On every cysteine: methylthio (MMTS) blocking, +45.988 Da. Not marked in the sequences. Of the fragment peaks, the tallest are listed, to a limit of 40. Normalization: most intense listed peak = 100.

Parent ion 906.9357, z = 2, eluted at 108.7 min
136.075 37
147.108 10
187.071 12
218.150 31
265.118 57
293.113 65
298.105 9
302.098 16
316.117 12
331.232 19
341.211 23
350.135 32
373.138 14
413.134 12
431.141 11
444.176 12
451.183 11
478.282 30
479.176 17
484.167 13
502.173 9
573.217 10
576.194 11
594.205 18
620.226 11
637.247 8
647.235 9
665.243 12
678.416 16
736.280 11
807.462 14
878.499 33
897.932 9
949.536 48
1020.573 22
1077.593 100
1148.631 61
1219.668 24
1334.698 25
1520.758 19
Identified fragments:
| m/z | ion |
|---|---|
| 136.08 | immonium Y |
| 187.07 | EG internal |
| 218.15 | y2 |
| 265.12 | a2 |
| 293.11 | b2 |
| 302.10 | GED internal |
| 331.23 | y3 |
| 350.14 | b3 |
| 373.14 | GEDA internal |
| 431.14 | EGED internal |
| 451.18 | a4 |
| 479.18 | b4 |
| 576.19 | b5-H2O |
| 594.21 | b5 |
| 637.25 | a6 |
| 647.24 | b6-H2O |
| 665.24 | b6 |
| 678.42 | y6 |
| 736.28 | b7 |
| 807.46 | y7 |
| 878.50 | y8 |
| 897.93 | precursor-H2O 2+ |
| 949.54 | y9 |
| 1020.57 | y10 |
| 1077.59 | y11 |
| 1148.63 | y12 |
| 1219.67 | y13 |
| 1334.70 | y14 |
| 1520.76 | y16 |
Top candidate: YEGEDAAGAAAESLFIAK
Conf.: almost certain
Other candidates: -
Mods: none
Molecular formula: C80H121N19O29
Calculated monoisotopic mass: 1811.8578 Da
Error: -0.5 ppm
Explained intensity: 83%
Bonds covered: 13 of 17
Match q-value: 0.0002
Taxon: Heligmosomoides polygyrus
Stretches of unproven order: Y1-E2, S13-F15, A17-K18

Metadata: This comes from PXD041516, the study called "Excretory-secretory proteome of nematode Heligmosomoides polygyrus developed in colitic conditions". organism=Heligmosomoides polygyrus bakeri. Sample details: material: excretory-secretory products; time: L4 stage (6 days post infection). The proteins underwent trypsin digestion. The mass spectrometer was LTQ Orbitrap Elite.